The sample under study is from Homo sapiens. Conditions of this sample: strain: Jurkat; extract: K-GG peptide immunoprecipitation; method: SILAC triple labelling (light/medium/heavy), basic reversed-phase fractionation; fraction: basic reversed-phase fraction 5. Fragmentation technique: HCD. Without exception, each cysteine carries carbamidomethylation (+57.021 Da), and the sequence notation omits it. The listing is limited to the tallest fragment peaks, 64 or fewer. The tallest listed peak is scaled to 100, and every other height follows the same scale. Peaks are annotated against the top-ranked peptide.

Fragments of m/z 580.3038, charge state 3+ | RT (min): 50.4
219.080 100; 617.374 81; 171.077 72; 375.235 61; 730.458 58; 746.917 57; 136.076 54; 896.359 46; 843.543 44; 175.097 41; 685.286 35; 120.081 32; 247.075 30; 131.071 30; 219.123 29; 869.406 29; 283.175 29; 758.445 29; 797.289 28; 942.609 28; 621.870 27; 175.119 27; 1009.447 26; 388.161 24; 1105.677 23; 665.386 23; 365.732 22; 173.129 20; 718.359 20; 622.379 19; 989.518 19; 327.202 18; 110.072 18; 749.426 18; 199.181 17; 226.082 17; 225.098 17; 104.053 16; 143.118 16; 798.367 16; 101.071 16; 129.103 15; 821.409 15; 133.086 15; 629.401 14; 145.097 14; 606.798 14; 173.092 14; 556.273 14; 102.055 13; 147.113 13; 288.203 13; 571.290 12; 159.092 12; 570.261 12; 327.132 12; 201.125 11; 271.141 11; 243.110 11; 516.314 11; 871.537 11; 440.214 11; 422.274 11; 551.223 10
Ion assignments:
m/z 104.053: Imm-M
m/z 110.072: Imm-H
m/z 136.076: Imm-Y
m/z 173.129: int. SI-CO
m/z 201.125: int. SI
m/z 219.080: a2
m/z 225.098: int. SH
m/z 247.075: b2
m/z 365.732: y6++
m/z 388.161: int. YSH
m/z 422.274: y7++
m/z 551.223: int. YSHY
m/z 617.374: y5
m/z 621.870: y10++
m/z 665.386: y11++
m/z 730.458: y6
m/z 746.917: y12++
m/z 797.289: b6
m/z 843.543: y7
m/z 896.359: b7
m/z 942.609: y8
m/z 1009.447: b8
m/z 1105.677: y9
Suggested sequence: DMYSHYVLLKSIRN
Confidence: confident
Other contenders: none
PTMs: none; Elemental formula: C78H123N21O22S; Precursor mass error: +1.3 ppm; Cleavages seen: 8 of 13; Source protein: Mid1-interacting protein 1 (MID1IP1, Q9NPA3); Organism: Homo sapiens; Neutral mass: 1737.890 Da; Order not fixed by the main ion series: D1-M2, K10-N14